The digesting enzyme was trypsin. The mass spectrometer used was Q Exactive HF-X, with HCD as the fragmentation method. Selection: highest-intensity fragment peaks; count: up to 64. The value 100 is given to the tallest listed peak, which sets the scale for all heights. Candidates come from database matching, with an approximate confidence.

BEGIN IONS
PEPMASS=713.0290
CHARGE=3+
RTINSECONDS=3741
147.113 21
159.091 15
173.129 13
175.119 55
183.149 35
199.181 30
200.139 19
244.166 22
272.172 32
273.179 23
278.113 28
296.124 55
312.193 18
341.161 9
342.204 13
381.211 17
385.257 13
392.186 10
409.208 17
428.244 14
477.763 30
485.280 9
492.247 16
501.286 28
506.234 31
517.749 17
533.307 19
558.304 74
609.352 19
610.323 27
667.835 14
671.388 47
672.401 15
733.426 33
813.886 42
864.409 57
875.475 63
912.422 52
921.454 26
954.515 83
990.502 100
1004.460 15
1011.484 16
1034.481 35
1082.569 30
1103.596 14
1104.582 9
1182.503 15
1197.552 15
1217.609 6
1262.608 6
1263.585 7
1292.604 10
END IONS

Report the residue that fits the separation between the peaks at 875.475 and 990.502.
The step is 115.027; aspartate (D) has residue mass 115.027 and matches it.

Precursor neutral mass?
Result 2136.065 Da; calc: (m/z − 1.00728) × 3.

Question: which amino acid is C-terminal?
That is lysine (K).

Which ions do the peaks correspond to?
{"990.502": "y9", "558.304": "y5", "875.475": "y8", "671.388": "y6", "1034.481": "b9", "501.286": "y4", "147.113": "y1", "533.307": "b4", "200.139": "y2-H2O", "517.749": "b9 2+", "159.091": "W immonium", "1103.596": "y10", "341.161": "int GPW", "1262.608": "b11"}

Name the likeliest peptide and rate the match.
{"KFKENDASNIDGFLGPWAK": "confident"}

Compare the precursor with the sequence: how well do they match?
Since the calculated m/z is 713.0286, the error works out to +0.5 ppm.

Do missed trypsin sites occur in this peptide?
2 found, after K1 and K3.